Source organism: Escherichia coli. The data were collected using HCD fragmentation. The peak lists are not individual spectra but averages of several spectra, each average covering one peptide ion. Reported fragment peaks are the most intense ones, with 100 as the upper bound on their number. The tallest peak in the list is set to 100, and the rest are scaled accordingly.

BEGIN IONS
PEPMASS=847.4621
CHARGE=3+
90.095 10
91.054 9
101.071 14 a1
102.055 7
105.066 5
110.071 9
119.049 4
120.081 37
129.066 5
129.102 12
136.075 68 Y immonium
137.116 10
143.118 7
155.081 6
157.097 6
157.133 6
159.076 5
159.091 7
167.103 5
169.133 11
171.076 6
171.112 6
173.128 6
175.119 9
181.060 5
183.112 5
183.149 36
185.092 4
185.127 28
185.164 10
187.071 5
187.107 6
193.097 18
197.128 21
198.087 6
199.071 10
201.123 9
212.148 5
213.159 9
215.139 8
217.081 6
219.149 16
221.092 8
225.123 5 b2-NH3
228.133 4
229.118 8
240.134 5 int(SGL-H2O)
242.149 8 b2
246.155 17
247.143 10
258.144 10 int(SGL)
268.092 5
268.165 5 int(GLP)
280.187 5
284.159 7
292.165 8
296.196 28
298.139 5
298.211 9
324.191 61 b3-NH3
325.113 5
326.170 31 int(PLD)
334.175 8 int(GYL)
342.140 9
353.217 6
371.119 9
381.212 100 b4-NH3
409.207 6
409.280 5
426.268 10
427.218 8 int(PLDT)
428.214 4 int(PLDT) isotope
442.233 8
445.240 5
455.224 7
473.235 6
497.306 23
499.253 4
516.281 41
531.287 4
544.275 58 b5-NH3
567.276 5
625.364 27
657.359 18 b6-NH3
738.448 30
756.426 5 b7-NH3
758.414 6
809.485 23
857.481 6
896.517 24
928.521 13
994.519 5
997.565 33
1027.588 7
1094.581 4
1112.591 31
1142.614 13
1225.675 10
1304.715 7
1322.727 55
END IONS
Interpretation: QLVGYLVSQSGLPLDTSALQAQLR(-nh3) - 60%